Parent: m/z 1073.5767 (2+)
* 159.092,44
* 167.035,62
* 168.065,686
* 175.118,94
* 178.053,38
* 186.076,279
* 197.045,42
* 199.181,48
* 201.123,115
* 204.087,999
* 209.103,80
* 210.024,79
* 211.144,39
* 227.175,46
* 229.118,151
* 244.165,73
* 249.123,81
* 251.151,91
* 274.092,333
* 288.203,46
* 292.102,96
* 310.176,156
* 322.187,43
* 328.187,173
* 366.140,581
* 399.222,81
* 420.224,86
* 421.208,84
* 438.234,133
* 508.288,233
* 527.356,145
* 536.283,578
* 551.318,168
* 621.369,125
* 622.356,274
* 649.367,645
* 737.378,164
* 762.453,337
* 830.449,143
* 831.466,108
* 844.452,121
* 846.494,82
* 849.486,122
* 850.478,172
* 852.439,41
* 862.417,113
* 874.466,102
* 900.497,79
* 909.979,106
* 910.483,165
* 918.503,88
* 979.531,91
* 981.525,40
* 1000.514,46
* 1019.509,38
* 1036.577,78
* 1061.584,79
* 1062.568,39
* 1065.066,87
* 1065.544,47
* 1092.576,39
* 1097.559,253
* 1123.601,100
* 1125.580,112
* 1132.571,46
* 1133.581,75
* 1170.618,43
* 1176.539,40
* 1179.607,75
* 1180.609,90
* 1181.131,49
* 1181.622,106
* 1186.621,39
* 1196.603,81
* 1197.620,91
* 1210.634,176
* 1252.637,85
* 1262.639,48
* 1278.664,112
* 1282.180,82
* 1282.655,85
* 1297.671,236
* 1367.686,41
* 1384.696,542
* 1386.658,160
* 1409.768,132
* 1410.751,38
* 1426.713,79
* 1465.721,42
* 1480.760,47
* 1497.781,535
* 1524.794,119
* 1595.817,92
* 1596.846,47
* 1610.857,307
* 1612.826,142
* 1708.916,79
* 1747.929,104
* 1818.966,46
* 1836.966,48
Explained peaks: 310.176 y2 +YK; 438.234 y3 +Q; 551.318 y4 +L; 622.356 y5 +A; 737.378 y6 +D; 850.478 y7 +I; 1036.577 y9 +SV; 1123.601 y10 +S; 1210.634 y11 +S; 1297.671 y12 +S; 1384.696 y13 +S; 1497.781 y14 +L; 1610.857 y15 +L; 1747.929 y16 +H; 874.466 y16²⁺; 1818.966 y17 +A; 909.979 y17²⁺; 229.118 b2 +DI; 328.187 b3 +V; 399.222 b4 +A; 536.283 b5 +H; 649.367 b6 +L; 762.453 b7 +L; 849.486 b8 +S; 1197.620 b12; 1409.768 b14 +VI; 1524.794 b15 +D; 1595.817 b16 +A; 1708.916 b17 +L; 1836.966 b18 +Q; 1000.514 b19²⁺ +Y; 420.224 y3-H2O; 421.208 y3-NH3; 1367.686 y13-NH3; 1480.760 y14-NH3; 831.466 b8-H2O; 918.503 b9-H2O; 1092.576 b11-H2O; 1179.607 b12-H2O; 1278.664 b13-H2O; 910.483 b18-NH3²⁺; 201.123 a2; 508.288 a5; 621.369 a6; 1065.066 precursor-NH3²⁺; 199.181 LL-CO internal; 209.103 AH internal; 227.175 LL internal; 251.151 HL internal; 322.187 AHL internal; 1180.609 b12-H2O isotope; 1181.622 b12-H2O 2nd isotope
Proposed peptide: DIVAHLLSSSSSVIDALQYK
Conf.: 0.99
PTMs: none | Precursor mass error: +3.3 ppm | Bonds covered: 18 of 19 | Organism: Homo sapiens | Precursor neutral mass: 2145.139 Da | Order taken from the database: D1-I2

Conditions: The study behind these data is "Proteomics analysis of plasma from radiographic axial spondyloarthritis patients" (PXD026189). Biological source: Homo sapiens. Experimental condition: material: depleted plasma; treatment: adalimumab; clinical group: axial spondyloarthritis, non-responder. Proteolysis: trypsin. Data acquired on Q Exactive HF.